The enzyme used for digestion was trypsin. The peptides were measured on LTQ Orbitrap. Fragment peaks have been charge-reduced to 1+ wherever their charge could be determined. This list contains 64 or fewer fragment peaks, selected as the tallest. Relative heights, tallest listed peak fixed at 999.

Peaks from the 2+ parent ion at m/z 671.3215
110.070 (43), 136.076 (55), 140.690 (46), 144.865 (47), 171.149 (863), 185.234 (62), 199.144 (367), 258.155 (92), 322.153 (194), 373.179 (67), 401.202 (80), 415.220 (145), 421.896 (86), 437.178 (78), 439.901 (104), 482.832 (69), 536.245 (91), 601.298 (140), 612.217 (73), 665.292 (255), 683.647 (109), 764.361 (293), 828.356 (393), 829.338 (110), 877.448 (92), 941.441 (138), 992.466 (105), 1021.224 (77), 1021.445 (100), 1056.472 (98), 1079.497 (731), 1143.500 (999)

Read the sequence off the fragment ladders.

At charge 2+, a precursor m/z of 671.3215 gives a neutral mass of 1340.628 Da.

y ions in order from the C-terminus, measured from water plus a proton (19.018):
y2 322.153: +303.135 = possibly M(+15.99) + R
y3 437.178: +115.025 = D
y4 536.245: +99.067 = V
y5 665.292: +129.047 = E
y6 828.356: +163.064 = Y
y7 941.441: +113.085 = L/I
y8 1056.472: +115.031 = D
y9 1143.500: +87.028 = S
Interval from the last y ion to the full peptide (MH+): 198.14 = perhaps V + V

Reading the b ions from the N-terminus, with a proton (1.007) as the start:
b2 199.144: +198.137 = perhaps V + V
b4 401.202: +202.058 = possibly A + M, or D + S

From these steps alone: {198.137}SDLYEVD{303.135}. L = Leu or Ile.

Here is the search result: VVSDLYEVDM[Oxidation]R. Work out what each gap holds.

VV weighs 198.137, for the gap of 198.137.
M[Oxidation]R weighs 303.137, for the gap of 303.135.
Calculated mass 1340.628 Da; observed 1340.628 Da.

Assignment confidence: confident, 99%
Fragment assignments:
- 136.076: imm. Y
- 171.149: a(2)
- 199.144: b(2)
- 258.155: y(2)-CH4SO
- 322.153: y(2)
- 401.202: b(4)
- 415.220: VSDL internal
- 437.178: y(3)
- 536.245: y(4)
- 601.298: y(5)-CH4SO
- 665.292: y(5)
- 764.361: y(6)-CH4SO
- 828.356: y(6)
- 941.441: y(7)
- 992.466: y(8)-CH4SO
- 1056.472: y(8)
- 1079.497: y(9)-CH4SO
- 1143.500: y(9)